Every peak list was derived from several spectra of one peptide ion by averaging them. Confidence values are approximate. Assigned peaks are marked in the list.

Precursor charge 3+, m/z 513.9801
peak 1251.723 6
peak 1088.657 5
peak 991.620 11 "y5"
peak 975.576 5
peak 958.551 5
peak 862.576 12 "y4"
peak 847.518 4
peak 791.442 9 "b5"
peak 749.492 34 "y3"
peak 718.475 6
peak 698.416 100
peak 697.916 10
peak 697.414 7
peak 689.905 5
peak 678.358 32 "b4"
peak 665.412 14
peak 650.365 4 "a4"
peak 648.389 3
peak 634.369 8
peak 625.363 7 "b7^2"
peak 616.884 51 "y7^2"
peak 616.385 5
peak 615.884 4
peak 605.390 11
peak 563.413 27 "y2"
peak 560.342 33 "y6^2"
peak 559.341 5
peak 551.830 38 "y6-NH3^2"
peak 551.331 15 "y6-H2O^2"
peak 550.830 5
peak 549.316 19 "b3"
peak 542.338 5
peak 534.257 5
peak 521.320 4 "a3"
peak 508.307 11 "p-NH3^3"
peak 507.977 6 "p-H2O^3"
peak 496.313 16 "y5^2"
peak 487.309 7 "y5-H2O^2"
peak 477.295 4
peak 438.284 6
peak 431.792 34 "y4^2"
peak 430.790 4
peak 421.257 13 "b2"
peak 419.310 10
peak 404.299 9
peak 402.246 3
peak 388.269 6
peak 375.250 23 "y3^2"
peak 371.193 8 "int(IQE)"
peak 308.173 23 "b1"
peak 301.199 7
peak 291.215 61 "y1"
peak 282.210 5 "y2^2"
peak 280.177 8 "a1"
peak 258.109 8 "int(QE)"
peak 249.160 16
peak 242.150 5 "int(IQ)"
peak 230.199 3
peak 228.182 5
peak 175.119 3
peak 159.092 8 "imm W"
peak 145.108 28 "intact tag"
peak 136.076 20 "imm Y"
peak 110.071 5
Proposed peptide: [iTRAQ4plex]-YIQEIWK[iTRAQ4plex]K[iTRAQ4plex]
Posterior probability: 99%
Competing matches: none
Modified residues: an iTRAQ 4-plex tag on the N-terminus, an iTRAQ 4-plex tag on K7 and an iTRAQ 4-plex tag on K8 | Backbone bonds with an ion: 7 of 7 | Order not shown by the fragments: none

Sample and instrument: The sample was prepared from Plasmodium falciparum. How were the ions fragmented? By HCD.